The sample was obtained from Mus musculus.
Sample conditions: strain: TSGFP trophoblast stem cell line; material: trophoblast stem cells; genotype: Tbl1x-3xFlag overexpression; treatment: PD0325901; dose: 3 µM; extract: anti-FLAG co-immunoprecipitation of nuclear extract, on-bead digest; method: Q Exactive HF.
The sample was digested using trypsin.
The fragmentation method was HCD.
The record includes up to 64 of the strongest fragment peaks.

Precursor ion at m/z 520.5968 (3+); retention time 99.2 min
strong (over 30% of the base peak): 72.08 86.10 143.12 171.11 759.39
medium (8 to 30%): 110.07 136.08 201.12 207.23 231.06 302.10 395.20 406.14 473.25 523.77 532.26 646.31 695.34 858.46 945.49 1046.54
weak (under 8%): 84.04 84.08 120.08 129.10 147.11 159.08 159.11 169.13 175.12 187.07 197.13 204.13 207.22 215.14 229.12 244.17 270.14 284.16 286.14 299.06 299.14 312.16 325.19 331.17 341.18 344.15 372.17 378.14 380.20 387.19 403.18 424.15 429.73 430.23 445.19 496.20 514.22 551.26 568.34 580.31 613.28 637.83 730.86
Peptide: VADDLTSVINHGYR
Probability correct: 0.99
Molecular formula: C67H106N20O23
Matched intensity: 81%
Backbone bonds with an ion: 12 of 13
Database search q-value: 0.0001
Protein: E3 ubiquitin-protein ligase TRIM35 (Trim35, Q8C006)
Location: 317-330
Residues the ladder does not order: G12-Y13
Peak annotations: 175.12 y_1, 395.20 y_3, 532.26 y_4, 646.31 y_5, 759.39 y_6, 380.20 y_6^2, 858.46 y_7, 429.73 y_7^2, 945.49 y_8, 473.25 y_8^2, 1046.54 y_9, 523.77 y_9^2, 580.31 y_10^2, 637.83 y_11^2, 695.34 y_12^2, 730.86 y_13^2, 171.11 b_2, 286.14 b_3, 143.12 a_2, 159.08 AD-CO internal, 187.07 AD internal, 197.13 LT-H2O internal, 201.12 DL-CO internal, 215.14 LT internal, 229.12 DL internal, 231.06 DD internal, 302.10 ADD internal, 344.15 DDL internal, 445.19 DDLT internal, 72.08 immonium V, 86.10 immonium L/I, 110.07 immonium H, 136.08 immonium Y, 430.23 y_7^2 M+1